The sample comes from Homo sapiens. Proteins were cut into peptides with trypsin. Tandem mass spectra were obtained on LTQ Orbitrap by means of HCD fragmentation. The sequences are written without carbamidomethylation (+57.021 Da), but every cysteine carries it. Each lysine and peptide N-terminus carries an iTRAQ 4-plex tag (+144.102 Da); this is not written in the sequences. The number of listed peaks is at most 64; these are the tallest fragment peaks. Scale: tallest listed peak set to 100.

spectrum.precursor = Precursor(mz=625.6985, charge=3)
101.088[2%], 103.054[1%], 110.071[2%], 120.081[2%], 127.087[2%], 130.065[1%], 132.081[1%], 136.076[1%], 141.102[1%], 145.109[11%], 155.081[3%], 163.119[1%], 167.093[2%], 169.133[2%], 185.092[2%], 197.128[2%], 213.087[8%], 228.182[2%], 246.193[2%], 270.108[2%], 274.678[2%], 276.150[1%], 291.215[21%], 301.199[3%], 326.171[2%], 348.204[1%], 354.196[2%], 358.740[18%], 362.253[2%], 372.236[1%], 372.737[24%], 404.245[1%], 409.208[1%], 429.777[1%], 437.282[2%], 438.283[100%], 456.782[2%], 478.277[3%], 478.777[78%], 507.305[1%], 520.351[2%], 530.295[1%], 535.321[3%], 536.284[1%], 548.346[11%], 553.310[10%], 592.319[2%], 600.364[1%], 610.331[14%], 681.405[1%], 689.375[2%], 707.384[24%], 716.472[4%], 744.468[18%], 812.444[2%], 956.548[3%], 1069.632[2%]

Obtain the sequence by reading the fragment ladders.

In neutral form, the 3+ precursor at m/z 625.6985 has a mass of 1874.074 Da.

y series (read from the C-terminus; start 19.018, water plus a proton):
y1 291.215: +272.197 = K(+144.10)
y2 438.283: +147.068 = F
y3 553.310: +115.027 = a mass that would fit D
y4 610.331: +57.021 = G
y5 707.384: +97.053 = P
Step from the final y ion to the whole peptide (MH+): 1167.70 = an unresolved gap

b series read N-terminus first; origin at a proton (1.007):
b1 276.150: +275.143 = M with the terminal +144.10
b2 548.346: +272.196 = K(+144.10)
b4 744.468: +196.122 = maybe P + V; order not shown
b6 956.548: +212.080 = maybe D + P; order not shown
b7 1069.632: +113.084 = L/I

Joining the ladders at b 1069.632 and y 707.384: 99.07 = V

Reading, N- to C-terminus: MK<gap 196.122><gap 212.080>LVPG<gap 115.027>FK (unresolved stretches are given as masses). Read L as L or I.

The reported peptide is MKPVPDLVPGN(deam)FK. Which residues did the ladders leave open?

196.122 Da is PV, whose residues add up to 196.121.
212.080 Da is PD, whose residues add up to 212.080.
115.027 Da is N(deam), whose residues add up to 115.027.
The whole peptide comes to 1874.070 Da, against 1874.074 measured.

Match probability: 99%
Assignments:
ion	m/z
y_1+	291.215
y_2+	438.283
y_3+	553.310
y_4+	610.331
y_5+	707.384
y_5++	354.196
b_1+	276.150
b_2+	548.346
b_2++	274.678
b_4+	744.468
b_4++	372.737
b_6+	956.548
b_6++	478.777
b_7+	1069.632
b_7++	535.321
y_3-NH3+	536.284
y_4-H2O+	592.319
a_2+	520.351
a_4+	716.472
internal PG-CO	127.087
internal PG	155.081
internal PV-CO	169.133
internal PD-CO	185.092
internal PV	197.128
internal PD	213.087
internal PGN(deam)	270.108
internal PDL	326.171
internal PVPD	409.208
Imm-F	120.081
intact tag	145.109